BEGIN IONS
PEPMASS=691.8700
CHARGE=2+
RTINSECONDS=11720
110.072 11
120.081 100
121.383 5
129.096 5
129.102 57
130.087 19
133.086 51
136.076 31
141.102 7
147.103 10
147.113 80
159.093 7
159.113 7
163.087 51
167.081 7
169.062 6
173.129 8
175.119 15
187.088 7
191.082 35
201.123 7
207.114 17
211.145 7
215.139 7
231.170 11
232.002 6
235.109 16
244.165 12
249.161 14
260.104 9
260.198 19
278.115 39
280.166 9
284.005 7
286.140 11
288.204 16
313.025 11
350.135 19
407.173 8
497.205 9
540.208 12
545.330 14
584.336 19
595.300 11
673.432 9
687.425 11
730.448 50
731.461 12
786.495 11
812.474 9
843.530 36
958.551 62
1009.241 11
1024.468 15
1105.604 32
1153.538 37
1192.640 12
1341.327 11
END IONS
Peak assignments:
* 147.113 = y1 +K
* 260.198 = y2 +I
* 545.330 = y5 +GEV
* 673.432 = y6 +K
* 730.448 = y7 +G
* 843.530 = y8 +L
* 958.551 = y9 +D
* 1192.640 = y11 +SF
* 191.082 = b1 +(+43.01)-F
* 278.115 = b2 +S
* 540.208 = b4 +FD
* 1024.468 = b9
* 129.102 = y1-H2O
* 130.087 = y1-NH3
* 260.104 = b2-H2O
* 407.173 = b3-H2O
* 163.087 = a1
* 207.114 = internal-SF-CO
* 235.109 = internal-SF
* 286.140 = internal-DLG
* 350.135 = internal-SFD
* 120.081 = immonium F
Sequences that fit:
* (+43.01)-FSFDLGKGEVIK: 99%
Mods: carbamylation on the N-terminus
Calculated monoisotopic mass: 1381.7242 Da
Cleavages seen: 10 of 11
Organism: Homo sapiens

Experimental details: The sample analysed here came from Homo sapiens. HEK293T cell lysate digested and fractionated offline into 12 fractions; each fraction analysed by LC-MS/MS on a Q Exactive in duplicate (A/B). Conditions of this sample: strain: HEK293T; material: cells; method: Q Exactive, data-dependent MS/MS. Peptides were generated by digestion with trypsin. The experiment used HCD for fragmentation.